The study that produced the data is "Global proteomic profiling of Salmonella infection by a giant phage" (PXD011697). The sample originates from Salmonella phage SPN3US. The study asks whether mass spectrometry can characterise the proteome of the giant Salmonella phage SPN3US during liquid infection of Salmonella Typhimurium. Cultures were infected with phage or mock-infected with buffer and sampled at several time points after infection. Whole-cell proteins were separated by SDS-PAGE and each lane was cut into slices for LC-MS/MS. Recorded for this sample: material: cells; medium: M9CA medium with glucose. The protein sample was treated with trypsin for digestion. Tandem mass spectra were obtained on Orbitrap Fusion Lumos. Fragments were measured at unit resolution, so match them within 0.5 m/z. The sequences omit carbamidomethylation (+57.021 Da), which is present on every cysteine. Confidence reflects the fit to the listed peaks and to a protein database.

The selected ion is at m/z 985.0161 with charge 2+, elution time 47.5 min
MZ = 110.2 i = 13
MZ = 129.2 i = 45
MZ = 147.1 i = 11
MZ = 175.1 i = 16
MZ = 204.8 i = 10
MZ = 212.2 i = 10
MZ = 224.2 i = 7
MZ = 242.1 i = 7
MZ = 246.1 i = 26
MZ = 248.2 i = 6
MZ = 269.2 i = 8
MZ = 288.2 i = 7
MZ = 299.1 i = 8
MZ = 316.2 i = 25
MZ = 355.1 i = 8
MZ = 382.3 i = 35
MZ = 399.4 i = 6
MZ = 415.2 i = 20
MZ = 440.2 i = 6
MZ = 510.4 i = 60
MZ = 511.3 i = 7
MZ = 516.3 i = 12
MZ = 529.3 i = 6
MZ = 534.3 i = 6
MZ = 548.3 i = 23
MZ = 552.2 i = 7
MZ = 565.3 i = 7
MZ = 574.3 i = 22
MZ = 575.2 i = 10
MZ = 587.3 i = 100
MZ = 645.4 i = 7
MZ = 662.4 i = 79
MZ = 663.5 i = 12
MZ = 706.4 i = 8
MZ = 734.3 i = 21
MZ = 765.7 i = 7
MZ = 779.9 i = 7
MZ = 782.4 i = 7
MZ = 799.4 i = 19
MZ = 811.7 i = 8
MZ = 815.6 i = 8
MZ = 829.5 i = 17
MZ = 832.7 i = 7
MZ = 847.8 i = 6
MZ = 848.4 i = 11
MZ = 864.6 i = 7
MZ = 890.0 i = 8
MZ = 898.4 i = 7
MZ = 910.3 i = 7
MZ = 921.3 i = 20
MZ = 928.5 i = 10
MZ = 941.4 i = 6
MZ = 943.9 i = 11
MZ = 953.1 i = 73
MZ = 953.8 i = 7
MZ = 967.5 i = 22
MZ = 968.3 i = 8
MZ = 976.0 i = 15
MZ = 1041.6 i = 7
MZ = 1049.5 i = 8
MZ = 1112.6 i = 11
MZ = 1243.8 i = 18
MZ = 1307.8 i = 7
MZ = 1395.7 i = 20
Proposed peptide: KLGM[+15.9949]KPGEAIEHPW[+31.9898]VTK
Probability: 90%
Explained intensity: 35% | Stretches of unproven order: M4-K5, P6-E8, A9-E11, W14-V15
What each peak is: imm(H) at 110.2, y1-H2O at 129.2, y1 at 147.1, b2-H2O at 224.2, b2 at 242.1, y2 at 248.2, b3 at 299.1, y4-NH3 at 548.3, y4 at 565.3, b5 at 574.3, b5 13C at 575.2, y5 at 662.4, y5 13C at 663.5, y6-NH3 at 782.4, y6 at 799.4, y15++ at 864.6, y16++ at 921.3, b9 or y7 at 928.5, precursor-H2O++ at 976.0, y9 at 1112.6, b12 at 1307.8, y12 at 1395.7